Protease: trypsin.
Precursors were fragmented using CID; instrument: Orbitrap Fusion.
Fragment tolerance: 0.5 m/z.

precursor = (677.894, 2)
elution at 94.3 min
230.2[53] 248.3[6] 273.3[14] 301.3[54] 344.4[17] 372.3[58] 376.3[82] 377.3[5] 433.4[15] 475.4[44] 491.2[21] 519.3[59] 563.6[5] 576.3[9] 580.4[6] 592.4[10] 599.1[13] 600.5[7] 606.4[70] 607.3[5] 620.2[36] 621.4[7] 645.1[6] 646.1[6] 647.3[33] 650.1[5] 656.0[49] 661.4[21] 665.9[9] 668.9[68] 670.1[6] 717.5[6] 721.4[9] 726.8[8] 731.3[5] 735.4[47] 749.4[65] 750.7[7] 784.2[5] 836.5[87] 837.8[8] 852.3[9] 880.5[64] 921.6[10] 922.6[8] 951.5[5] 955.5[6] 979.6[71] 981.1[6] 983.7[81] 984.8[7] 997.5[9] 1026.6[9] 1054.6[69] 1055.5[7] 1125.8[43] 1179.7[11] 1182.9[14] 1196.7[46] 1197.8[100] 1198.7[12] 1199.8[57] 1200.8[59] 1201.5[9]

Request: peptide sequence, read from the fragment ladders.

The precursor m/z of 677.894 at charge 2+ translates to a neutral mass of 1353.773 Da.

Starting from water plus a proton (19.018), the y series reads from the C-terminus:
y1 376.3: +357.3 = K(+229.16)
y2 475.4: +99.1 = V
y3 606.4: +131.0 = M
y4 735.4: +129.0 = E
y5 836.5: +101.1 = T
y6 983.7: +147.2 = F
y7 1054.6: +70.9 = A
Spacing between the final y ion and MH+: 300.2 = A with the terminal +229.16

b ladder (N-terminus first), start = proton (1.007):
b1 301.3: +300.3 = A with the terminal +229.16
b2 372.3: +71.0 = A
b3 519.3: +147.0 = F
b5 749.4: +230.1 = a gap that fits D + D, or E + T, or M + V (order open)
b6 880.5: +131.1 = M
b7 979.6: +99.1 = V
Delta mass, final b ion to full peptide (MH+ minus water): 357.2 = K(+229.16)

Match: (tmt)-AAFTEMVK(tmt), calculated mass 1353.773 Da.

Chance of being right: 0.99
Peak assignments: 273.3 a1; 301.3 b1; 344.4 a2; 372.3 b2; 376.3 y1; 377.3 y1 isotope; 475.4 y2; 491.2 a3; 519.3 b3; 592.4 a4; 606.4 y3; 607.3 y3 isotope; 668.9 p-H2O 2+; 717.5 y4-H2O; 735.4 y4; 749.4 b5; 836.5 y5; 880.5 b6; 951.5 a7; 979.6 b7; 983.7 y6; 984.8 y6 isotope; 1054.6 y7; 1055.5 y7 isotope